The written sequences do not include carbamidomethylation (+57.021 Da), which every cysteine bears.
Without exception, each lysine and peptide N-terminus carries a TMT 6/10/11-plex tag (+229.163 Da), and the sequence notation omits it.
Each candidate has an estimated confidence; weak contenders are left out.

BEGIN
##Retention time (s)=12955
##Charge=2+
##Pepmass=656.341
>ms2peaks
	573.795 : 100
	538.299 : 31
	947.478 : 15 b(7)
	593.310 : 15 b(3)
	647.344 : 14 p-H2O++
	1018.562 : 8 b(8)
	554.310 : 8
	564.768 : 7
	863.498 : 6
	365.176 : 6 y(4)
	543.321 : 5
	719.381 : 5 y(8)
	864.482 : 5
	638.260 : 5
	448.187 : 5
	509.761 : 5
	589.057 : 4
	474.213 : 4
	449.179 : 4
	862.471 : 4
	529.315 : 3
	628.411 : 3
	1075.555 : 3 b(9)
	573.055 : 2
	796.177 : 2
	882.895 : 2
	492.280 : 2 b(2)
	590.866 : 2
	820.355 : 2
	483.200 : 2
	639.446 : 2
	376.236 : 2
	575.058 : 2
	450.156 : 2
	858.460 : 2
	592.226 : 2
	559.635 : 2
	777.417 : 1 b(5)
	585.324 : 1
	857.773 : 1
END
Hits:
1. DFTPSGIAGAF	0.99
Mods: only the fixed ones
Chemical formula: C58[13C]4H91N12[15N]O18
Intensity explained: 24%
Bond coverage: 6 of 10
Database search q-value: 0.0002
Neutral mass: 1310.667 Da
Specificity: one end was not made by the enzyme

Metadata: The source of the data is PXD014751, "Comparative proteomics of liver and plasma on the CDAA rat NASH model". The sample under study is from Rattus norvegicus. Recorded for this sample: strain: Han Wistar (RjHan:WI); time: 12 weeks on diet; diet: CDAA and CSAA animals mixed in one TMT plex. Enzyme: trypsin. The spectra come from Orbitrap Fusion Lumos, and fragmentation was by CID.